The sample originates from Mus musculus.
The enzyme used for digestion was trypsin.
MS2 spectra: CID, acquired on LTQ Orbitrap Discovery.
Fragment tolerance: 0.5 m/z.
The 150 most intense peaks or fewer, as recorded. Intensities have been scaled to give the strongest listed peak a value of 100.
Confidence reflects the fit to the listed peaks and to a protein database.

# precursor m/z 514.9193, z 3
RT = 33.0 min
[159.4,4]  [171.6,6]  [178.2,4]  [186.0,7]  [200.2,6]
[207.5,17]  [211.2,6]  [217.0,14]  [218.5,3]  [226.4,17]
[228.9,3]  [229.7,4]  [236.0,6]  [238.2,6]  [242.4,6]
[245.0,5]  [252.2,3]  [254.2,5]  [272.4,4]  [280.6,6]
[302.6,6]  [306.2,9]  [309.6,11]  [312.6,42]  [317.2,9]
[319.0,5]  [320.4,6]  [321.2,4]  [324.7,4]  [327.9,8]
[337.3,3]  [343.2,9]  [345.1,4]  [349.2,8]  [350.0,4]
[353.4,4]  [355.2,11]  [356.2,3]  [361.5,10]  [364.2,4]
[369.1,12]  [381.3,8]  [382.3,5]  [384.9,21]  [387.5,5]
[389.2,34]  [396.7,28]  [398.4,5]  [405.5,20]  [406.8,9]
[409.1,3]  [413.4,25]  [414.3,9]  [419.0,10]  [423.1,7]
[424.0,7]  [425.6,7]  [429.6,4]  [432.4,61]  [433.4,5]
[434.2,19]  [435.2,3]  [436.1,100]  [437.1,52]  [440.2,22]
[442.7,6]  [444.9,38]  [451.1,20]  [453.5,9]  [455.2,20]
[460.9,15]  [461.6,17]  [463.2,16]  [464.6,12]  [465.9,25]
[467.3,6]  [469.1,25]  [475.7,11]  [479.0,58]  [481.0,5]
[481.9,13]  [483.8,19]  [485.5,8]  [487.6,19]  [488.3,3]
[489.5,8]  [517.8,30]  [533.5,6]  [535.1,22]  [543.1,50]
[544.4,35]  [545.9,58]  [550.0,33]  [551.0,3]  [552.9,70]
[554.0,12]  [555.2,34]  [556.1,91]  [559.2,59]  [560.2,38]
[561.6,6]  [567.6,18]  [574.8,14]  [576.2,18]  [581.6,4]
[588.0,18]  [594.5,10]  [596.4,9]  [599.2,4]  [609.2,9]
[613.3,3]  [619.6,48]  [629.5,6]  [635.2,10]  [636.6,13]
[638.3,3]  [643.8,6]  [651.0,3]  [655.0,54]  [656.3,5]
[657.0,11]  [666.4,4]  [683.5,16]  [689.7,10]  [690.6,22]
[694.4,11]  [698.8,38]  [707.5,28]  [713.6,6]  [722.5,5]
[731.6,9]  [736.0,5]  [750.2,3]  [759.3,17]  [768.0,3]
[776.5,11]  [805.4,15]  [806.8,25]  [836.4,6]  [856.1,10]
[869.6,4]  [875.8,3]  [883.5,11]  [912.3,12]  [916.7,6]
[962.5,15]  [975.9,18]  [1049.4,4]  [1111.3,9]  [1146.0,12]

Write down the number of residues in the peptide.
It contains 13 residues.

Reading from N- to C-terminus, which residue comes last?
Arginine, written R.

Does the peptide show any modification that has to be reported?
Yes, carbamidomethylation on C11.

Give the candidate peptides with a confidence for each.
- FSAKFGESEKC[Carbamidomethyl]PR - 99%

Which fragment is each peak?
b(3) 306.2; y(6)^2 389.2; y(3) 432.4; y(3) isotope 433.4; b(4) 434.2; b(4) isotope 435.2; y(7)^2 453.5; y(8)^2 481.9; y(9)^2 555.2; b(10)^2 556.1; y(10)^2 619.6; b(11)^2 636.6; b(6) 638.3; y(11)^2 655.0; y(12)^2 698.8; y(6) 776.5; y(8) 962.5